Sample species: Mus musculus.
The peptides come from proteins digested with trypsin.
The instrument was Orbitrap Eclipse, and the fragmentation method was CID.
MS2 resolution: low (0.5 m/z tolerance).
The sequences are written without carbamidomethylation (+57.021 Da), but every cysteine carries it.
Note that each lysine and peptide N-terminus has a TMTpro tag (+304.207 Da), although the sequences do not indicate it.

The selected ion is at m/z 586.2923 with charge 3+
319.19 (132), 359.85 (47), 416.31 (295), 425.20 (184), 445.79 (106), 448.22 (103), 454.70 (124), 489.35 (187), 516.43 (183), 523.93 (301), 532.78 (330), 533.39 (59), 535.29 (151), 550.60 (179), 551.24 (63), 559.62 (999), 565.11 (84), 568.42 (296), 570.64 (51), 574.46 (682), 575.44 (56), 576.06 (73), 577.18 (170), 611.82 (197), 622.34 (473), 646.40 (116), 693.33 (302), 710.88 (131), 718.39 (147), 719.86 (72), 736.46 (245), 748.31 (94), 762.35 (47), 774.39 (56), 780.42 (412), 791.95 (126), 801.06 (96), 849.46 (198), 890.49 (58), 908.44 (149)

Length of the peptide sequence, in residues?
It contains 15 residues.

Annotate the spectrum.
y3 +GSR 319.19
y4 +E 448.22
y5 +S 535.29
y6 +S 622.34
y7 +A 693.33
y8 +S 780.42
y9 +Q 908.44
y9²⁺ 454.70
b5 736.46
b6 +L 849.46
b7²⁺ +Q 489.35
b8²⁺ +S 532.78
b9²⁺ +A 568.42
b10²⁺ +S 611.82
b12²⁺ +SE 719.86
b13²⁺ +G 748.31
b14²⁺ +S 791.95
y8-H2O 762.35
y9-H2O 890.49
y9-H2O²⁺ 445.79
b5-H2O 718.39
b8-H2O²⁺ 523.93
b9-H2O²⁺ 559.62
b11-H2O²⁺ 646.40
b12-H2O²⁺ 710.88
y12-H2O²⁺ or b3-H2O 574.46

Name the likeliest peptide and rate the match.
TADGSLQSASSEGSR
Estimated confidence: 99%

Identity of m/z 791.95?
Identity of m/z 791.95: b14²⁺ - the first 14 residues (TADGSLQSASSEGS), charge 2+.

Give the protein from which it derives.
Fragile X messenger ribonucleoprotein 1 (Fmr1, P35922), residues 572 to 586.

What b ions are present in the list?
b5, b6, b7, b8, b9, b10, b12, b13 and b14.

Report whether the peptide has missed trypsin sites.
Zero missed sites.